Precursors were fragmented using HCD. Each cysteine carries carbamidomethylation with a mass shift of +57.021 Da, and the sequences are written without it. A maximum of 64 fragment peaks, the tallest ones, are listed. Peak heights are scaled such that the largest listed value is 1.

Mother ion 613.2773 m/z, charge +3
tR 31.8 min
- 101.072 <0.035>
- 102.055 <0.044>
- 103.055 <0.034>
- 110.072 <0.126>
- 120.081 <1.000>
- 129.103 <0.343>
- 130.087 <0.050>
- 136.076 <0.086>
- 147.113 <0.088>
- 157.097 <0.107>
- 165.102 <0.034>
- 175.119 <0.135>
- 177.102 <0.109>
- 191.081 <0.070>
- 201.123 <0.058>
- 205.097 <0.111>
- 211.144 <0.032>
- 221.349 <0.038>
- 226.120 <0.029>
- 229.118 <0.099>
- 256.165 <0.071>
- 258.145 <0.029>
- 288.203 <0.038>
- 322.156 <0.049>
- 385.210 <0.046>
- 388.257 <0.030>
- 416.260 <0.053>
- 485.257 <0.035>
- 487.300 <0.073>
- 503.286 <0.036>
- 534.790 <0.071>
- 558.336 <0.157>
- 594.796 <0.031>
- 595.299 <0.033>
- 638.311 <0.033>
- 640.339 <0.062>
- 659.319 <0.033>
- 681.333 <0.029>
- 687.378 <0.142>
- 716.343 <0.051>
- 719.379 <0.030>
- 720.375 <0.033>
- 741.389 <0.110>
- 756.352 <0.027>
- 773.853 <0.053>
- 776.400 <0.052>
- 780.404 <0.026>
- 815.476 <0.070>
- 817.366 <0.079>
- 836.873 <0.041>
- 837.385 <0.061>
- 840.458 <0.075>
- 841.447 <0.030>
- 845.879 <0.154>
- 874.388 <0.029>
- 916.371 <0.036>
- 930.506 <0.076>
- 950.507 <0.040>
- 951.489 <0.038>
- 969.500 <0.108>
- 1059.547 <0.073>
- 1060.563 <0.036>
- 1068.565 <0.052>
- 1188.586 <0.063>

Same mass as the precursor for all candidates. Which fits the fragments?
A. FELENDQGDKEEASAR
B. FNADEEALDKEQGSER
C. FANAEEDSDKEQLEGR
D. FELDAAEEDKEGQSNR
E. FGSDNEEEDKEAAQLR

E, i.e. FGSDNEEEDKEAAQLR. Compare the matched b and y ions: 2 for A, 2 for B, 2 for C, 2 for D and 17 for E.

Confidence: 0.99
Annotated peaks: y1 175.119, y2 288.203, y3 416.260, y4 487.300, y5 558.336, y6 687.378, y7 815.476, y8 930.506, y9 1059.547, y10 1188.586, y10 2+ 594.796, y11 2+ 659.319, y12 2+ 716.343, y13 2+ 773.853, y14 2+ 817.366, y15 2+ 845.879, b2 205.097, y15-H2O 2+ 836.873, a2 177.102, internal KE 258.145, immonium Q 101.072, immonium E 102.055, immonium F 120.081, y10 2+ isotope 595.299